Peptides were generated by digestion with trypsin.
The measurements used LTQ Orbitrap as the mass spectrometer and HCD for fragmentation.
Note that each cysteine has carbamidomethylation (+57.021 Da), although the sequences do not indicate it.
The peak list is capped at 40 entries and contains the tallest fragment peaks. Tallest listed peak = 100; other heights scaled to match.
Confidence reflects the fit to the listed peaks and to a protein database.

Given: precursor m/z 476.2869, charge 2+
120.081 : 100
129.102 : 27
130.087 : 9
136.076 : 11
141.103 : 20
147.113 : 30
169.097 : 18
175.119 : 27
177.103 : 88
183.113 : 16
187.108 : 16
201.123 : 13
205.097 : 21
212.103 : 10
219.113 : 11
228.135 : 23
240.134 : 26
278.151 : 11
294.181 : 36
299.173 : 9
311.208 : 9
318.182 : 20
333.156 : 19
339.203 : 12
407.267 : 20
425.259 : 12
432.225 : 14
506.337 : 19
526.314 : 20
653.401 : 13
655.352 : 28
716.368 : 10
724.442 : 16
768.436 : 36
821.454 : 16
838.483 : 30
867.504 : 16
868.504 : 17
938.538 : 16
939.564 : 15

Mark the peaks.
y1 = 147.11 | y2 = 294.18 | y3 = 407.27 | y4 = 506.34 | y5 = 653.40 | y6 = 724.44 | y7 = 838.48 | b2 = 228.14 | b3 = 299.17 | y1-H2O = 129.10 | y1-NH3 = 130.09 | y7-NH3 = 821.45 | int. AFV = 318.18 | int. NAF = 333.16 | int. NAFV = 432.23 | imm F = 120.08

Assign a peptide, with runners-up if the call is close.
INAFVIFK
Certainty: 99%
Runners-up: none close

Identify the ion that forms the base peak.
That's imm F at m/z 120.081, in other words the immonium ion of phenylalanine.

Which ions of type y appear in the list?
y1, y2, y3, y4, y5, y6 and y7.

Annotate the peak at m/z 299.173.
What appears at m/z 299.173 is b3, namely the first 3 residues (INA), charge 1+.